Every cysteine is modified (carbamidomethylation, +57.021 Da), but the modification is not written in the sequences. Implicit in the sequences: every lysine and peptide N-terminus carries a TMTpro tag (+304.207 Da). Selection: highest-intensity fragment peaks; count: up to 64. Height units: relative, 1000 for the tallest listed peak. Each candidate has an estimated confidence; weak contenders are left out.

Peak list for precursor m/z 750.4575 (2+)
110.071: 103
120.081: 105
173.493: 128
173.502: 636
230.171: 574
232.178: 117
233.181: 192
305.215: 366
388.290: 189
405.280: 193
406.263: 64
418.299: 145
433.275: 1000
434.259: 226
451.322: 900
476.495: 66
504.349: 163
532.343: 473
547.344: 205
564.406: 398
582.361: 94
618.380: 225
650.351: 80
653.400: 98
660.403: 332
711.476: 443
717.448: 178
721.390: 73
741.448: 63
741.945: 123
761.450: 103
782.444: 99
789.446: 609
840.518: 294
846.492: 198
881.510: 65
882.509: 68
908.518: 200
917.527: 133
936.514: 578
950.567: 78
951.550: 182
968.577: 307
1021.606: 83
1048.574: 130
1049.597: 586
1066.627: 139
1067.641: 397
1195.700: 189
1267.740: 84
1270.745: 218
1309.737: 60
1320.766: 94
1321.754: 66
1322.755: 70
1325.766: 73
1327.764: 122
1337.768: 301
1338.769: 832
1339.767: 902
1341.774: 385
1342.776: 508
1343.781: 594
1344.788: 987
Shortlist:
1. QVQEFLK (confidence 99%)
Mass error: -0.0 ppm
Explained intensity: 45%
Cleavages seen: 6 of 6
From protein: Protein disulfide-isomerase A4 (Pdia4, P08003)
Protein positions: 288-294
Organism: Mus musculus
Order not fixed by the main ion series: none
Annotation: immonium F (120.08), intact tag (305.22), a1 (405.28), b1 (433.28), y1 (451.32), a2 (504.35), b2 (532.34), y2 (564.41), b3 (660.40), y3 (711.48), prec-18(2+) (741.45), prec-17(2+) (741.95), a4 (761.45), b4 (789.45), y4 (840.52), a5 (908.52), b5 (936.51), y5-18 (950.57), y5-17 (951.55), y5 (968.58), a6 (1021.61), b6 (1049.60), y6 (1067.64)

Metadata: The sample material stems from Mus musculus. The enzyme used for digestion was trypsin. Instrument: Orbitrap Fusion, HCD.